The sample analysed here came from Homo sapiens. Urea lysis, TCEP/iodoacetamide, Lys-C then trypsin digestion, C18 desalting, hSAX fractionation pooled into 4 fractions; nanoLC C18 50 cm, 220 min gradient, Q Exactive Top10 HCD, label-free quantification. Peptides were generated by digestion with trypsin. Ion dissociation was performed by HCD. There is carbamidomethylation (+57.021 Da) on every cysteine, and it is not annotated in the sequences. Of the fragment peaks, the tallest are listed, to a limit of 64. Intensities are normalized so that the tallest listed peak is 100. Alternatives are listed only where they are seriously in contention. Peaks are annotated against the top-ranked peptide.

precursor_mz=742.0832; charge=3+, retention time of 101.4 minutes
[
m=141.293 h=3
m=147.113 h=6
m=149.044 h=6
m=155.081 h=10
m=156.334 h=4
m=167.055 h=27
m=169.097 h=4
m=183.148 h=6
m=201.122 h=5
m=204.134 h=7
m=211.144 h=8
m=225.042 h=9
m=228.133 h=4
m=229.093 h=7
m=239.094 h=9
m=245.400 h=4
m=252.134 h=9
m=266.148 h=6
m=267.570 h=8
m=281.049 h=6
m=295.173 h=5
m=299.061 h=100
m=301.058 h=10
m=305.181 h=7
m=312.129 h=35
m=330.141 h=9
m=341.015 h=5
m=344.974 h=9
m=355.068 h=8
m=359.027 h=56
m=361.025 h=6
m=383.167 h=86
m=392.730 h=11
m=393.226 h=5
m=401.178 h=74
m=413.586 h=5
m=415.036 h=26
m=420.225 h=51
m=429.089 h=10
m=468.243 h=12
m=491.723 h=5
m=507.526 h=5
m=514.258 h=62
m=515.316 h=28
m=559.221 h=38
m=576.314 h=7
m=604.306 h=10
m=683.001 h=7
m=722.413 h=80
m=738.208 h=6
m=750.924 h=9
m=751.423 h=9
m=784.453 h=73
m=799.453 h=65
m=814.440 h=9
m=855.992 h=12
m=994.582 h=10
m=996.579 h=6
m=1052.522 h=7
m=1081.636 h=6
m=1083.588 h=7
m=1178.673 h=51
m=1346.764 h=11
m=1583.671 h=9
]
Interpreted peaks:
- y1 +K, 147.113
- y3 +SA, 305.181
- y5 +PL, 515.316
- y8 +PAT, 784.453
- y8++, 392.730
- y10 +PL, 994.582
- y11 +S, 1081.636
- y12 +P, 1178.673
- y14 +PA, 1346.764
- y15++ +P, 722.413
- y16++ +G, 750.924
- y17++ +P, 799.453
- y18++ +L, 855.992
- b3 +[Carbamyl]-AGG, 229.093
- b4 +T, 330.141
- b5 +A, 401.178
- b6 +L, 514.258
- y2-NH3, 201.122
- b4-H2O, 312.129
- b5-H2O, 383.167
- int PG, 155.081
- int PA, 169.097
- int LP-CO, 183.148
- int LP, 211.144
- int PGP, 252.134
- int PPA, 266.148
- int PGPPA, 420.225
- y16++ iso1, 751.423
Best hit: [Carbamyl]-AGGTALLPGPPAPSPLPATPLSAK (99%)
Modifications: carbamylation on the N-terminus
Formula: C101H166N26O30
Matched intensity: 62%
Bond coverage: 15 of 23
Protein: Rho guanine nucleotide exchange factor 18 (ARHGEF18, Q6ZSZ5)
Residues: 1327-1350
Species: Homo sapiens